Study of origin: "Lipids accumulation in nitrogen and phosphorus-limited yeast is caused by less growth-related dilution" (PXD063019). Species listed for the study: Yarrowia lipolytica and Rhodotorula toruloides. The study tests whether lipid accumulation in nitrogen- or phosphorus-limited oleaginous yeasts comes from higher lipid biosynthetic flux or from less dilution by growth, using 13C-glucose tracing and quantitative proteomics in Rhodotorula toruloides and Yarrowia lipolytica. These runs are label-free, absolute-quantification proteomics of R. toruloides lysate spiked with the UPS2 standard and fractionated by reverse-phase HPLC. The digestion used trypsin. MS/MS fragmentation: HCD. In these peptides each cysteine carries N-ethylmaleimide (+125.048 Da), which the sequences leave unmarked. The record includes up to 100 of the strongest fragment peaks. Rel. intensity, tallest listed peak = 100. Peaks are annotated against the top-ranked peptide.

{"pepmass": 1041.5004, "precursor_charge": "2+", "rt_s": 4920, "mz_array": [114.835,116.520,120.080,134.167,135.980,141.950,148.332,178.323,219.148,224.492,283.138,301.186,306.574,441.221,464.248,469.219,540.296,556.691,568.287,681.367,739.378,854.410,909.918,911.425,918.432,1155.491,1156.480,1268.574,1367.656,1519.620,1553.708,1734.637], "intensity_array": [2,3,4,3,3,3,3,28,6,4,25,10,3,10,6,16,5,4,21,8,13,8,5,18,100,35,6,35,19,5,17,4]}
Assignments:
imm(F): 120.08
a2: 219.15
internal PGQ: 283.14
y3: 301.19
y4: 464.25
internal PGQW: 469.22
internal PGQWV: 568.29
internal PGQWVI: 681.37
y7: 739.38
y8: 854.41
y17-NH3++: 909.92
y9: 911.43
y17++: 918.43
y11: 1155.49
y12: 1268.57
y13: 1367.66
y14: 1553.71
Top candidate: FVPGQWVIDEGDGAFYGPK 0.99
Theoretical neutral mass: 2080.9894 Da | Precursor error: -1.5 ppm | Bonds covered: 10 of 18 | Neutral mass: 2080.986 Da | Order not shown by the fragments: F1-V2, P3-Q5, D9-E10, G13-F15, G17-K19